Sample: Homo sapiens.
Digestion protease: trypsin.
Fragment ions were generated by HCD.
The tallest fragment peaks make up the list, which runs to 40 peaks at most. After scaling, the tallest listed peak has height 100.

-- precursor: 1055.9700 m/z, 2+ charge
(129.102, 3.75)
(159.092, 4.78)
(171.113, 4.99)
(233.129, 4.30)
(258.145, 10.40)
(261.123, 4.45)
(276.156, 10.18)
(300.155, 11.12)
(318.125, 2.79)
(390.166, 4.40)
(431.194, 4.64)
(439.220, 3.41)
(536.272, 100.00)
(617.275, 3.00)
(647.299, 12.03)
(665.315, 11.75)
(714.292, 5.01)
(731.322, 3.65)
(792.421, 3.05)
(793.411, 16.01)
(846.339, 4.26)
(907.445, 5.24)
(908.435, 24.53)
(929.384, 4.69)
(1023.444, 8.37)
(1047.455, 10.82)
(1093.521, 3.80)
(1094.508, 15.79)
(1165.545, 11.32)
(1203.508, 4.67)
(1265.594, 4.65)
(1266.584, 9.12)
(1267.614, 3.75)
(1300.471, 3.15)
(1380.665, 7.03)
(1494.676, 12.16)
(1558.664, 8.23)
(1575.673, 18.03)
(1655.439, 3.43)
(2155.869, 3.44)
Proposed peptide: LGEMWNNTAADDKQ[Deamidated]PYEK - 0.99
Modifications: deamidation on Q14
Theoretical neutral mass: 2109.9313 Da
Backbone bonds with an ion: 14 of 17
Protein match: High mobility group protein B1 (HMGB1, P09429)
Residues: 129-146
Organism: Homo sapiens
Measured neutral mass: 2109.925 Da
Peaks accounted for:
* 276.16 = y2
* 439.22 = y3
* 536.27 = y4
* 665.32 = y5
* 793.41 = y6
* 908.44 = y7
* 1094.51 = y9
* 1165.55 = y10
* 1266.58 = y11
* 1494.68 = y13
* 171.11 = b2
* 300.16 = b3
* 431.19 = b4
* 617.28 = b5
* 731.32 = b6
* 1203.51 = b11
* 1575.67 = b14
* 129.10 = y1-H2O
* 258.15 = y2-H2O
* 647.30 = y5-H2O
* 714.29 = b6-NH3
* 929.38 = b8-NH3
* 1558.66 = b14-NH3
* 1047.46 = precursor-NH3 2+
* 233.13 = internal PY-CO
* 261.12 = internal PY
* 318.13 = internal MW
* 390.17 = internal Q[Deamidated]PY
* 159.09 = imm(W)